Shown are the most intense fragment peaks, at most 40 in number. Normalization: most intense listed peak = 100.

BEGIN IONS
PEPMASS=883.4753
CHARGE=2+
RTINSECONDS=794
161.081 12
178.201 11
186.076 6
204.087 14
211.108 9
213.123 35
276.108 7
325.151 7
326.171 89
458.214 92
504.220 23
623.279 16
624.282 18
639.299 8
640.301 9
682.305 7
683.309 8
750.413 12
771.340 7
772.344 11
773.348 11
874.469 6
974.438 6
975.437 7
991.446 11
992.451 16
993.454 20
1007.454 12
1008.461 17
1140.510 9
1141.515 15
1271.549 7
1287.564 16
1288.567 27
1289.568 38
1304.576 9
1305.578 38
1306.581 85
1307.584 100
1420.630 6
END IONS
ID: TSQAKADDVAKGAKKTF [60%]
Precursor neutral mass: 1764.936 Da
Annotation:
m/z 750.413: b15^2
m/z 874.469: prec-18^2

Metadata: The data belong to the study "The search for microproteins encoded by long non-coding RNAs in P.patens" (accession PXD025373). Species: Physcomitrium patens. The sample: material: gametophore; extract: endogenous peptides. Protease: none. The instrument was Q Exactive HF, and the fragmentation method was HCD.